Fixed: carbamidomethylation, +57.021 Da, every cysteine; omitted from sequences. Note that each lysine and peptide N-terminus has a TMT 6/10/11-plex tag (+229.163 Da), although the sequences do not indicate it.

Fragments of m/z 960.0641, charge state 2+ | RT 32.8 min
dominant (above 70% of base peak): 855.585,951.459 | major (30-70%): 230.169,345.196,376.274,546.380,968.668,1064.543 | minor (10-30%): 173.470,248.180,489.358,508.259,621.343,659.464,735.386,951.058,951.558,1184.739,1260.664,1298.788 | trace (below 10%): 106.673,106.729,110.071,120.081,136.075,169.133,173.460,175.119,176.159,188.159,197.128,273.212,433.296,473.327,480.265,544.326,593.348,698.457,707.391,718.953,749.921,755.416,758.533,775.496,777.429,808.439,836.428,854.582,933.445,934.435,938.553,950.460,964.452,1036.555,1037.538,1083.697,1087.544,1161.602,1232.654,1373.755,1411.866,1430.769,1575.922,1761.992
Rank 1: DYLNTDLPVLGLK
Confidence: secure
PTMs: only the fixed ones
Elemental formula: C83[13C]8H149N17[15N]2O25
Explained intensity: 82%
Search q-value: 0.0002
Organism: Chaetomium thermophilum
Measured neutral mass: 1918.114 Da
Peaks accounted for: 951.459 b6 | 855.585 y6 | 1064.543 b7 | 230.169 tag ion | 376.274 y1 | 546.380 y3 | 968.668 y7 | 345.196 b1 | 659.464 y4 | 508.259 b2 | 951.558 precursor-NH3 2+ | 621.343 b3 | 735.386 b4 | 1298.788 y10 | 951.058 precursor-H2O 2+ | 1260.664 b9 | 489.358 y2 | 1184.739 y9 | 1083.697 y8 | 480.265 a2 | 836.428 b5 | 593.348 a3 | 1373.755 b10 | 1161.602 b8 | 1036.555 a7 | 934.435 b6-NH3 | 136.075 imm. Y | 707.391 a4 | 1411.866 y11 | 1430.769 b11 | 758.533 y5 | 808.439 a5 | 933.445 b6-H2O | 169.133 int. PV-CO | 197.128 int. PV

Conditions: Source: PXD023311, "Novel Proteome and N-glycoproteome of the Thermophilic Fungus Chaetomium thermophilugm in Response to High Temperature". The sample was obtained from Thermochaetoides thermophila. Recorded for this sample: strain: CGMCC 3.17990; material: mycelium; medium: CCM medium; time: 3 days growth; temperature: 30, 50 and 55 °C mixed in one TMT set; fraction: 10. Digestion of the proteins employed trypsin. MS2 spectra: HCD, acquired on Q Exactive Plus.